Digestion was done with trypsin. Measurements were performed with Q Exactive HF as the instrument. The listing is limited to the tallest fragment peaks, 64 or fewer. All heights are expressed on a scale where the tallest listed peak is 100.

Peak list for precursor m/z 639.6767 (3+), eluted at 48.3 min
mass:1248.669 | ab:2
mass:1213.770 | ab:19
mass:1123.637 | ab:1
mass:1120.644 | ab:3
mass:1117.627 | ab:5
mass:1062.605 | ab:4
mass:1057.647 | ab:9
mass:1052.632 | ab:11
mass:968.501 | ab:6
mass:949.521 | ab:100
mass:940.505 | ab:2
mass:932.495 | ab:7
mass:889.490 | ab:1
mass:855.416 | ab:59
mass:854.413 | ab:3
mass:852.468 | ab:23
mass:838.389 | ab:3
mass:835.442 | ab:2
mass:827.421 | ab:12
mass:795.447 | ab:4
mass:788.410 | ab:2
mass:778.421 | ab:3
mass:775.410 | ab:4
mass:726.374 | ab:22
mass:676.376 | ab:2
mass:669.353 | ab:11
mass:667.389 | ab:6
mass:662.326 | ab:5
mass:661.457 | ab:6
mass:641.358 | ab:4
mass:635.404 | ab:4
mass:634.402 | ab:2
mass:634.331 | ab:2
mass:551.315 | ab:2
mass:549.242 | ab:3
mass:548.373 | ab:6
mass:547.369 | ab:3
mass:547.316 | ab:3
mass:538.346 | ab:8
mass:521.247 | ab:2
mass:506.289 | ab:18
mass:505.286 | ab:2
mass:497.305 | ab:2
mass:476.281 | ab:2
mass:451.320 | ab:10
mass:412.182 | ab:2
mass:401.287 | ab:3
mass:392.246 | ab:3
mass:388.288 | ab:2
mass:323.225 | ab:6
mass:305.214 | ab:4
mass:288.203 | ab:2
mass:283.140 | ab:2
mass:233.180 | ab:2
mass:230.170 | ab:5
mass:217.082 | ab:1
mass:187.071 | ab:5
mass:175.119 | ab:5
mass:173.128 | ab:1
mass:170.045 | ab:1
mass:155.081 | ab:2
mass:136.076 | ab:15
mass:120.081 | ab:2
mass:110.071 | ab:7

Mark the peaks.
110.071 is imm. H; 136.076 is imm. Y; 155.081 is internal-PG; 175.119 is y1; 187.071 is internal-GE; 283.140 is internal-PGQ; 288.203 is y2; 305.214 is whole tag; 392.246 is b1; 401.287 is y3; 412.182 is internal-PGQE; 506.289 is b2; 538.346 is y4; 549.242 is internal-PGQEH; 641.358 is a3; 662.326 is internal-PGQEHL; 667.389 is y5; 669.353 is b3; 726.374 is b4; 778.421 is y6-NH3; 795.447 is y6; 827.421 is a5; 835.442 is y7-NH3; 838.389 is b5-NH3; 852.468 is y7; 855.416 is b5; 932.495 is y8-NH3; 940.505 is a6; 949.521 is y8; 968.501 is b6; 1062.605 is y9; 1248.669 is y11

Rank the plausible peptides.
{"(+304.21)-SNYGEIPGQEHLLR": "99%"}

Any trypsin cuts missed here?
The peptide contains none.

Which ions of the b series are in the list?
b1, b2, b3, b4, b5 and b6.

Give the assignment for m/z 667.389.
m/z 667.389 corresponds to y5, i.e. the last 5 residues (EHLLR), charge 1+.